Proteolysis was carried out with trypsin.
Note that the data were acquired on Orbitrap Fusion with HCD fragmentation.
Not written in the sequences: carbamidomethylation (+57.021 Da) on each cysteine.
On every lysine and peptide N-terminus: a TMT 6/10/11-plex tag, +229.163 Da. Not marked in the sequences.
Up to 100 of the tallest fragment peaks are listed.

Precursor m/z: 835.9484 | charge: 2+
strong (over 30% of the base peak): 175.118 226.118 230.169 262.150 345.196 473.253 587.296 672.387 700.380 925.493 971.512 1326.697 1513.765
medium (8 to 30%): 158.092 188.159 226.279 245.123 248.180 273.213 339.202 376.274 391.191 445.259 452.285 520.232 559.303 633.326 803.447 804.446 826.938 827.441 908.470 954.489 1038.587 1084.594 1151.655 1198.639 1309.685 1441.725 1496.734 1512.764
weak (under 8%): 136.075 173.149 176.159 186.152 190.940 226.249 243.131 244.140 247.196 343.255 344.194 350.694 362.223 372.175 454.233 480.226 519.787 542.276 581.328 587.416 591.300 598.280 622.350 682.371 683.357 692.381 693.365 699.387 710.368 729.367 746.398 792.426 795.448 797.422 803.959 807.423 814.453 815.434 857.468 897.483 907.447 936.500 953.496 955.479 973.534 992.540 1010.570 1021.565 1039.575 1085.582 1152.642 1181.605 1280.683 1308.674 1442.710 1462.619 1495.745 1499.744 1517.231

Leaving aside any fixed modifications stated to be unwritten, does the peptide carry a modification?
No, none to report.

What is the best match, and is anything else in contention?
#1 DQNLPQILEESR (confidence 0.99)

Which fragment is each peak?
158.092: y1-NH3; 175.118: y1; 226.118: internal PQ; 230.169: tag ion; 243.131: internal LE; 244.140: y2-H2O; 245.123: y2-NH3; 262.150: y2; 339.202: internal LPQ; 345.196: b1; 372.175: internal LEE; 391.191: y3; 445.259: a2; 452.285: internal LPQI; 473.253: b2; 520.232: y4; 559.303: a3; 581.328: internal PQILE; 587.296: b3; 672.387: a4; 682.371: b4-H2O; 683.357: b4-NH3; 700.380: b4; 710.368: internal PQILEE; 729.367: y6-NH3; 746.398: y6; 797.422: b5; 826.938: precursor-H2O++; 827.441: precursor-NH3++; 908.470: b6-NH3; 925.493: b6; 953.496: y8-H2O; 954.489: y8-NH3; 971.512: y8; 1084.594: y9; 1151.655: b8; 1181.605: y10-NH3; 1198.639: y10; 1308.674: y11-H2O; 1326.697: y11

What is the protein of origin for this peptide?
Contactin-associated protein 1 (CNTNAP1, P78357), residues 1371 to 1382.

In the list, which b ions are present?
b1, b2, b3, b4, b5, b6 and b8.